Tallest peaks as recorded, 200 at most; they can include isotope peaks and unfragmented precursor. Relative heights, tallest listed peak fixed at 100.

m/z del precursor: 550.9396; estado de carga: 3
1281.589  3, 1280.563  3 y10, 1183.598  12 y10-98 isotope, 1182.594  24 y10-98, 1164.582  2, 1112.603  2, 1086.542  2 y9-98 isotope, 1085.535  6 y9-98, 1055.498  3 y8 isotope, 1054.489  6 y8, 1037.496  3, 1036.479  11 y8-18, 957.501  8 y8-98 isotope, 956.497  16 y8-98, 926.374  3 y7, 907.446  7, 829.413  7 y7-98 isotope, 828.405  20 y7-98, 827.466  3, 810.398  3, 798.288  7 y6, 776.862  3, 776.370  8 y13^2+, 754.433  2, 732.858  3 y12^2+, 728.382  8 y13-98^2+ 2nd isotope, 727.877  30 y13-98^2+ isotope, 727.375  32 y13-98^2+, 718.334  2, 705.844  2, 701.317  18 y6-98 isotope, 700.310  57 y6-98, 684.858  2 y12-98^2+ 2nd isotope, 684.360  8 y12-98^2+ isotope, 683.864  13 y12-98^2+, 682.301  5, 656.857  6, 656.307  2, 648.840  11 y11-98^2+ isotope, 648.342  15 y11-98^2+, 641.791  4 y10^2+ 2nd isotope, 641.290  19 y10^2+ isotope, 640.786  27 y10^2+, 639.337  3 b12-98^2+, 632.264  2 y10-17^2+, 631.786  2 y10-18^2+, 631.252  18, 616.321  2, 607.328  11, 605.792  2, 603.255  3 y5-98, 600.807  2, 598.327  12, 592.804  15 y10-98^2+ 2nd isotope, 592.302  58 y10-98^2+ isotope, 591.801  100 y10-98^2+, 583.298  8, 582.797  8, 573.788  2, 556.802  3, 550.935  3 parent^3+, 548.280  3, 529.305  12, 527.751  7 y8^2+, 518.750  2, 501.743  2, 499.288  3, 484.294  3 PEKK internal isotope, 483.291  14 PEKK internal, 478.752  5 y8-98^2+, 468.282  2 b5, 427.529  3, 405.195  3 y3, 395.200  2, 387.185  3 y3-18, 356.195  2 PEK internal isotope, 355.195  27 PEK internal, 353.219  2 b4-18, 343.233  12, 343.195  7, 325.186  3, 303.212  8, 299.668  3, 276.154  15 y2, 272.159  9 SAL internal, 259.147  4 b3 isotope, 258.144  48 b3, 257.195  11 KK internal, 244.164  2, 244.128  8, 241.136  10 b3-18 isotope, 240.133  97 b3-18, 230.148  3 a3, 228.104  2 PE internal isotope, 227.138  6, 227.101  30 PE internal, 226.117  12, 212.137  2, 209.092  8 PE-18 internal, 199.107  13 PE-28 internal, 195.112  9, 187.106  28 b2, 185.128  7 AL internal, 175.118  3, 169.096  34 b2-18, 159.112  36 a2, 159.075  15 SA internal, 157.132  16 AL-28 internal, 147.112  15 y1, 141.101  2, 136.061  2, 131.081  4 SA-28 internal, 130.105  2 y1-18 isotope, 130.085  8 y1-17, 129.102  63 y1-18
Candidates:
- VSALPEKKPS[+79.9663]EEEK, 0.99
Formula: C68H116N17O28P
Error: +3.4 ppm
Share of listed intensity explained: 83%
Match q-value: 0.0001
Protein match: Protein piccolo (Pclo, Q9JKS6)
Position in protein: 1153-1166
Organism: Rattus norvegicus
Neutral mass: 1649.797 Da

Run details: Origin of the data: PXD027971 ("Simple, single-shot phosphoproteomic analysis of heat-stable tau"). Organisms in this study: Macaca mulatta and Rattus norvegicus. Protease: trypsin. For these measurements the instrument was Q Exactive.